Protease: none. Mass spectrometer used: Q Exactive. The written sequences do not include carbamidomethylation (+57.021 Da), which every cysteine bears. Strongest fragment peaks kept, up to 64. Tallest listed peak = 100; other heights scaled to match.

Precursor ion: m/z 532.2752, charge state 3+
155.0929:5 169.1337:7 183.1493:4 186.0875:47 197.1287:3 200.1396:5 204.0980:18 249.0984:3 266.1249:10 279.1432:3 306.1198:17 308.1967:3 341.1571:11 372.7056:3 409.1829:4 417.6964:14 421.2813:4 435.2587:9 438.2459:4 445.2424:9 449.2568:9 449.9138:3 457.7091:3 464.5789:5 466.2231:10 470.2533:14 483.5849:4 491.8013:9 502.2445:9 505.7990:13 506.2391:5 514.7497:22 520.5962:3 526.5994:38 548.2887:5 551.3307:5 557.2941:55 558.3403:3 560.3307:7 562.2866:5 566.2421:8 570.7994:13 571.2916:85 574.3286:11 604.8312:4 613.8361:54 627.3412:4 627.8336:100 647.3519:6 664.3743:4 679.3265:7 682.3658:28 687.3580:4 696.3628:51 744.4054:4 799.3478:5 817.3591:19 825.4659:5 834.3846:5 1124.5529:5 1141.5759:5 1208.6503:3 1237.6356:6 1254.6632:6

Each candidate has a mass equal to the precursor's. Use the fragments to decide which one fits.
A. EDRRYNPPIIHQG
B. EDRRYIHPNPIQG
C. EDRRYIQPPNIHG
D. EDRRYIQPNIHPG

A = EDRRYNPPIIHQG. Matched b and y fragment ions: 13 for A, 4 for B, 2 for C and 2 for D.

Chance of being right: 0.99
Fragment matches: 186.09 = y2-H2O, 204.10 = y2, 266.12 = internal-HQ, 279.14 = b4++, 308.20 = internal-PPI, 341.16 = y3, 372.71 = y7-NH3++, 409.18 = b6-NH3++, 417.70 = b6++, 421.28 = internal-PPII, 457.71 = b7-NH3++, 466.22 = b7++, 506.24 = b8-NH3++, 514.75 = b8++, 526.60 = precursor-NH3+++, 558.34 = internal-PPIIH, 562.29 = b9-H2O++, 571.29 = b9++, 627.83 = b10++, 647.35 = y6-NH3, 664.37 = y6, 687.36 = b11-H2O++, 696.36 = b11++, 744.41 = y7-NH3, 817.36 = b6-NH3, 834.38 = b6, 1124.55 = b9-NH3, 1141.58 = b9, 1237.64 = b10-NH3, 1254.66 = b10